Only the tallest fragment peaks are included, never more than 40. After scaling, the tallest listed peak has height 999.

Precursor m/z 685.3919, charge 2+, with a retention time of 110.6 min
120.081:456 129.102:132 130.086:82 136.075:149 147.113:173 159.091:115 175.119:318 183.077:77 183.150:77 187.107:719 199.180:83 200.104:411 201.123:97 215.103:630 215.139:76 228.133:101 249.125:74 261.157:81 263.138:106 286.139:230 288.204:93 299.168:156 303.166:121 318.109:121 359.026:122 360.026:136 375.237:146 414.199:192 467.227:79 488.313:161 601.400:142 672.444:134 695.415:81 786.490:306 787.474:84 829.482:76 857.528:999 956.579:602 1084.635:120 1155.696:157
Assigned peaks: 857.528 = y8, 187.107 = a2, 215.103 = b2, 956.579 = y9, 200.104 = int(AQ), 175.119 = y1, 786.490 = y7, 286.139 = b3, 414.199 = b4, 488.313 = y4, 1155.696 = y11, 375.237 = y3, 601.400 = y5, 672.444 = y6, 1084.635 = y10, 228.133 = int(QV), 201.123 = int(LS), 288.204 = y2
Best candidate: DVAQVANAILSIR (0.99)
Precursor mass error: -2.4 ppm
Bonds covered: 11 of 12
Species: Rattus norvegicus

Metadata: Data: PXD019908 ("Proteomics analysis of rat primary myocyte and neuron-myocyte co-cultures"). Sample from Rattus norvegicus. Sample details: material: neonatal cardiomyocyte and sympathetic neuron co-culture cells; treatment: co-culture with sympathetic stellate neurons. Protein cleavage by trypsin. Data acquired on Q Exactive.